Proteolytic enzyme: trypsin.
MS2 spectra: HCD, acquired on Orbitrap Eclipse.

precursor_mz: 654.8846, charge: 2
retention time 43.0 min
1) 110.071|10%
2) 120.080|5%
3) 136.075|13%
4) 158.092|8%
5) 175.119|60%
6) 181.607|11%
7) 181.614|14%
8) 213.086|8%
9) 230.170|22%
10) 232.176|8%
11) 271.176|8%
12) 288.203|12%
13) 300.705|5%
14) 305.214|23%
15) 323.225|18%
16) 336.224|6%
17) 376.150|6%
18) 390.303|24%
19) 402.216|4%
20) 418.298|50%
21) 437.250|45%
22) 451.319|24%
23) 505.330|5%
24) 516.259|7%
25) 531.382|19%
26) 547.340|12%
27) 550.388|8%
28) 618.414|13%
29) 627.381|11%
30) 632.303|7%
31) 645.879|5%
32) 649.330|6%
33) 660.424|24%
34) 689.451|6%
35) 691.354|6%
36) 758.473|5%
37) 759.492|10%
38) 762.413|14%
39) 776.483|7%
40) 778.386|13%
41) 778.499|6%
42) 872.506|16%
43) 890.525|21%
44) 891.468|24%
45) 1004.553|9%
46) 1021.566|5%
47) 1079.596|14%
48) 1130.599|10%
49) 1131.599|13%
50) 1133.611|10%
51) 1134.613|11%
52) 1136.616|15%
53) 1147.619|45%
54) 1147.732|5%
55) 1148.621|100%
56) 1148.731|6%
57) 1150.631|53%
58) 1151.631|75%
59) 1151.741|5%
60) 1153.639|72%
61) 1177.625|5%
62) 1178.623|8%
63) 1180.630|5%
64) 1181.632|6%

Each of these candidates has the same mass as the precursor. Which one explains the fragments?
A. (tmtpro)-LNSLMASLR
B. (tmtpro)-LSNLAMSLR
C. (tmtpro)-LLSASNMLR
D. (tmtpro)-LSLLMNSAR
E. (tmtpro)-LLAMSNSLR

C
Per candidate, the matched b and y ions number 5 for A, 6 for B, 12 for C, 6 for D and 7 for E.

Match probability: 99%
Interpreted peaks: 175.119 -> y1 | 288.203 -> y2 | 691.354 -> y6 | 778.386 -> y7 | 891.468 -> y8 | 418.298 -> b1 | 531.382 -> b2 | 618.414 -> b3 | 689.451 -> b4 | 776.483 -> b5 | 890.525 -> b6 | 1021.566 -> b7 | 158.092 -> y1-17 | 271.176 -> y2-17 | 402.216 -> y3-17 | 516.259 -> y4-17 | 758.473 -> b5-18 | 390.303 -> a1 | 645.879 -> precursor-18^2+ | 305.214 -> whole tag